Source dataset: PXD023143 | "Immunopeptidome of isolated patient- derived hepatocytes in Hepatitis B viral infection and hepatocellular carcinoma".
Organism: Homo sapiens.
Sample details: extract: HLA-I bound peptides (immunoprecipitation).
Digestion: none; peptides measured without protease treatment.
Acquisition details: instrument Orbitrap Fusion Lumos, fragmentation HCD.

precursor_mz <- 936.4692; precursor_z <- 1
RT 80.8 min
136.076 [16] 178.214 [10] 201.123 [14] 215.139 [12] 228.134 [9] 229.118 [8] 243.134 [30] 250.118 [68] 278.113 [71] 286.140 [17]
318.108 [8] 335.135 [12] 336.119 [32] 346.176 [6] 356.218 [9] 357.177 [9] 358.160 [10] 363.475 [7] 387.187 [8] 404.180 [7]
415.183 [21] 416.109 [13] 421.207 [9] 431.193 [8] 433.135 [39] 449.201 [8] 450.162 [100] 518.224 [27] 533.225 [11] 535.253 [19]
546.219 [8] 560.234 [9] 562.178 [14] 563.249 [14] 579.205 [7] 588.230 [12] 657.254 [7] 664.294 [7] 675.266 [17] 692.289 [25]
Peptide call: NYGDIELL (confidence 0.99)
Elemental formula: C42H65N9O15
Intensity explained: 75%
Backbone bonds with an ion: 5 of 7
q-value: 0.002
Protein: Transformation/transcription domain-associated protein (TRRAP, Q9Y4A5)
Location: 1707-1714
Organism: Homo sapiens
Measured neutral mass: 935.462 Da
Assigned peaks: b2 at 278.113, b3 at 335.135, b4 at 450.162, b5 at 563.249, b6 at 692.289, y3-H2O at 356.218, b4-NH3 at 433.135, b5-NH3 at 546.219, b6-NH3 at 675.266, a2 at 250.118, a5 at 535.253, a6 at 664.294, int(DI-CO) at 201.123, int(IE-CO) at 215.139, int(DI) at 229.118, int(IE) at 243.134, int(GDI) at 286.140, int(YGD) at 336.119, int(DIE) at 358.160, int(GDIE) at 415.183, int(YGDI) at 449.201, imm. Y at 136.076